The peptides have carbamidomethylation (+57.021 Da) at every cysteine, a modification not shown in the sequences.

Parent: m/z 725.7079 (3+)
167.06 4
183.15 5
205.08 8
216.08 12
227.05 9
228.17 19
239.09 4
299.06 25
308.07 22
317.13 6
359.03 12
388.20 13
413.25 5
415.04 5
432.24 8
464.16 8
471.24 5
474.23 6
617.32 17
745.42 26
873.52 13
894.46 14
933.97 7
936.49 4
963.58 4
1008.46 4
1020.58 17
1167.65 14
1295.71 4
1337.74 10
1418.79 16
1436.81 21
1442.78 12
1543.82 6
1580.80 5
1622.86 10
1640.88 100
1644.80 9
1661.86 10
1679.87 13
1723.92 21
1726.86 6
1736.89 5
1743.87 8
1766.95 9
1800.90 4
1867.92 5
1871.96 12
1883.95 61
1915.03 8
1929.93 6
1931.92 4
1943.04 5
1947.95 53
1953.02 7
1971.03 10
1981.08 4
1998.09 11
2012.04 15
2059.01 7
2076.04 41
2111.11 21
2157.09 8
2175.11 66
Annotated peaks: 205.08 y2, 432.24 y4, 617.32 y6, 745.42 y7, 873.52 y8, 1020.58 y9, 1167.65 y10, 1295.71 y11, 1442.78 y12, 1543.82 y13, 1640.88 y14, 894.46 y15++, 1947.95 y16, 2076.04 y17, 228.17 b2, 388.20 b3, 1008.46 b8, 1743.87 b14, 1871.96 b15, 936.49 b15++, 1971.03 b16, 1622.86 y14-H2O, 1723.92 y15-CH4SO, 1883.95 y16-CH4SO, 1929.93 y16-H2O, 2012.04 y17-CH4SO, 2059.01 y17-NH3, 471.24 b4-CH4SO, 1679.87 b14-CH4SO, 1726.86 b14-NH3, 1953.02 b16-H2O, 1943.04 a16, 2175.11 prec, 308.07 internal CM(ox), 413.25 internal GQKV, 474.23 internal PTFQ
Leading candidate: VKCM(ox)PTFQFFKKGQKVGE
Certainty: secure
Molecular formula: C99H155N25O26S2
Mass error: +0.1 ppm
Share of listed intensity explained: 72%
Bond coverage: 15 of 17
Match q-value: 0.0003
Source protein: Thioredoxin (TXN, P10599)
Measured neutral mass: 2174.102 Da

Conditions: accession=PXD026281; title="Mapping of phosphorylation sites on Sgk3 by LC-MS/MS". Sample species: Homo sapiens. Experimental condition: strain: HEK 293T cells (expression host); material: purified recombinant Sgk3 protein; extract: GluC digest. Protease: Glu-C. The instrument in this experiment was Q Exactive. Fragments with a clear isotope pattern were recalculated as singly charged ions.